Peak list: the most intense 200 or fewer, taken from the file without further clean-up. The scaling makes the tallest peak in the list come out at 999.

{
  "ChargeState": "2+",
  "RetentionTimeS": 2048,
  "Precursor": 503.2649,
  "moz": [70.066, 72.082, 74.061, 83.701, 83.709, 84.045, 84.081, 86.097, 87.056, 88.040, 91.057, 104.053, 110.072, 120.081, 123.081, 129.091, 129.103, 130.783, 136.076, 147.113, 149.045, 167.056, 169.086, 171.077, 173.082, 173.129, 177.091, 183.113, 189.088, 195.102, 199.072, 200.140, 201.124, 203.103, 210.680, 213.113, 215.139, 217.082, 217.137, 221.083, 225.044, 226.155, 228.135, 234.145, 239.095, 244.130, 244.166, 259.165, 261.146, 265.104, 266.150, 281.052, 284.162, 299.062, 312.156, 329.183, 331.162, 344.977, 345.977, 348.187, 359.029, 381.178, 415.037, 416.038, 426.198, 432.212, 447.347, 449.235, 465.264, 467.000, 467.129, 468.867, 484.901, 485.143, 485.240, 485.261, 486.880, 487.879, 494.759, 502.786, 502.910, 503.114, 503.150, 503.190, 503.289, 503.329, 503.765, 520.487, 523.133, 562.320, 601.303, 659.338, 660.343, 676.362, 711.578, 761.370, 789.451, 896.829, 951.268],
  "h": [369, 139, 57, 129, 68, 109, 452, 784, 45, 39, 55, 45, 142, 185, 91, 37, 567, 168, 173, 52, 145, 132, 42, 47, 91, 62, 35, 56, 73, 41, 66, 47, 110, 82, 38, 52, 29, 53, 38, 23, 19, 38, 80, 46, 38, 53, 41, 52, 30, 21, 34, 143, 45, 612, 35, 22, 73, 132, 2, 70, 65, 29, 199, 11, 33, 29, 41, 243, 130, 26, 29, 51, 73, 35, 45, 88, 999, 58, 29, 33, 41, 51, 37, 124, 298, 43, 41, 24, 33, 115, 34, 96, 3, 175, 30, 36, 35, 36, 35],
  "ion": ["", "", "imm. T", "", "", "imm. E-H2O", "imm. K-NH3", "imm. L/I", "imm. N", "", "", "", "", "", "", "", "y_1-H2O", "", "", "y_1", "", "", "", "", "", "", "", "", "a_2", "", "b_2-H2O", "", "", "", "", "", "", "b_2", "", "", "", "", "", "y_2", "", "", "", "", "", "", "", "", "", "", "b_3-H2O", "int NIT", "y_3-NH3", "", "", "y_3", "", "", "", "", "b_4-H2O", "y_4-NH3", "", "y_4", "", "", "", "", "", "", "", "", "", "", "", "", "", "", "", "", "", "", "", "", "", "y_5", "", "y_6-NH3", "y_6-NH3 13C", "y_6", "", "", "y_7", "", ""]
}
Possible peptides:
  ESINITNSK 99%
Monoisotopic mass: 1004.5138 Da; Precursor error: +1.4 ppm; Bonds covered: 7 of 8; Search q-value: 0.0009; From protein: Ankyrin repeat domain-containing protein 12 (ANKRD12, Q6UB98)

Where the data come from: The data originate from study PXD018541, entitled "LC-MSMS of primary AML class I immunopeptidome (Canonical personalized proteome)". The sample comes from Homo sapiens. Experimental condition: material: leukemic blasts; clinical group: acute myeloid leukemia; extract: MHC class I peptides. Which protease was used? None; the peptides were measured undigested. Instrument | Q Exactive HF.